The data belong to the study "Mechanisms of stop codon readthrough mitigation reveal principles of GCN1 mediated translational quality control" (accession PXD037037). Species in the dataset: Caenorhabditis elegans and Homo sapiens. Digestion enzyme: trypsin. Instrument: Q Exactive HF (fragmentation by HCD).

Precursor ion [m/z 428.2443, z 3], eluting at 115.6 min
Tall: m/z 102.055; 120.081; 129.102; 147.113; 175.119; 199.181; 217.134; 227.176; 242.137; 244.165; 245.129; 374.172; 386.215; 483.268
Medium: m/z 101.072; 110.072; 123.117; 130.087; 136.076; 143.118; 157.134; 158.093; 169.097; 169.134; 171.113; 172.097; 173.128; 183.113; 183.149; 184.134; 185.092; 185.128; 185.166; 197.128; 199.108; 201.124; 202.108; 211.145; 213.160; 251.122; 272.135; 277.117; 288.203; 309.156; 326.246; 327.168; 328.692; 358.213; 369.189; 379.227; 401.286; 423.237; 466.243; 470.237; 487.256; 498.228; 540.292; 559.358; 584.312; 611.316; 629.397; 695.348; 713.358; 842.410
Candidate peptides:
- ILVPFETPPNR (99%)
Calculated monoisotopic mass: 1281.7081 Da | Precursor mass error: +2.3 ppm | Bonds covered: 7 of 10 | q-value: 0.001 | Source protein: Transmembrane protein 98 (CELE_K10C3.4, O45665) | Observed mass: 1281.711 Da | Order taken from the database: P4-F5, P9-N10
Peak annotations: 175.119 is y1+, 386.215 is y3+, 483.268 is y4+, 242.137 is y4++, 584.312 is y5+, 713.358 is y6+, 227.176 is b2+, 326.246 is b3+, 158.093 is y1-NH3+, 272.135 is y2-NH3+, 369.189 is y3-NH3+, 466.243 is y4-NH3+, 695.348 is y6-H2O+, 842.410 is y7-H2O+, 470.237 is y8-H2O++, 199.181 is a2+, 169.134 is int VP-CO, 171.113 is int TP-CO, 185.166 is int LV-CO, 197.128 is int VP, 199.108 is int TP, 213.160 is int LV, 217.134 is int PF-CO, 245.129 is int PF, 277.117 is int FE, 309.156 is int PPN, 374.172 is int PFE, 102.055 is imm. E, 120.081 is imm. F